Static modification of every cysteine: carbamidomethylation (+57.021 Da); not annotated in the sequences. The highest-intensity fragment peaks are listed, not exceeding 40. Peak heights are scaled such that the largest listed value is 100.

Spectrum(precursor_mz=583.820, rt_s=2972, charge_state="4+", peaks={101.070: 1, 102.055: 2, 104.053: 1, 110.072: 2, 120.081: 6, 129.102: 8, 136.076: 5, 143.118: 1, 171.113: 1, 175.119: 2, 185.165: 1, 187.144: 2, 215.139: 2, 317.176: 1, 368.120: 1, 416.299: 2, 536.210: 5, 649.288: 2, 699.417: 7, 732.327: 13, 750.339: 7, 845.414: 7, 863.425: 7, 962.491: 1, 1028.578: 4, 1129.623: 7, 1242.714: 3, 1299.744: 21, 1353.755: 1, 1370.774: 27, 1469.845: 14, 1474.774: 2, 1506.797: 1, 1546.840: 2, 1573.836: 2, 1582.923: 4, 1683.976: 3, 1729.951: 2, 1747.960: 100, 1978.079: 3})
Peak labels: 175.119 (y(1) +R), 416.299 (y(3) +KL), 699.417 (y(6) +PAD), 1028.578 (y(9) +SNK), 1129.623 (y(10) +T), 1242.714 (y(11) +L), 1299.744 (y(12) +G), 1370.774 (y(13) +A), 1469.845 (y(14) +V), 1582.923 (y(15) +L), 1683.976 (y(16) +T), 368.120 (b(3) +HDD), 536.210 (b(5) +PA), 649.288 (b(6) +L), 750.339 (b(7) +T), 863.425 (b(8) +L), 962.491 (b(9) +V), 1353.755 (y(13)-NH3), 732.327 (b(7)-H2O), 845.414 (b(8)-H2O), 143.118 (internal-VA-CO), 171.113 (internal-VA), 187.144 (internal-LT-CO), 215.139 (internal-LT), 110.072 (H immonium)
What it could be:
  HDDPALTLVAGLTSNKPADKLR 0.99
Elemental formula: C101H170N30O33; Theoretical neutral mass: 2331.2547 Da; Explained intensity: 51%; Bond coverage: 13 of 21; Protein match: Pyridoxal-dependent decarboxylase domain-containing protein 1 (Pdxdc1, Q99K01); Species: Mus musculus; Precursor neutral mass: 2331.251 Da

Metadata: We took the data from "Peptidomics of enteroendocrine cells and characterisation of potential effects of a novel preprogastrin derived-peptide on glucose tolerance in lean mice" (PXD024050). Sample species: Mus musculus. The proteins underwent trypsin digestion. The measurements were made on Q Exactive.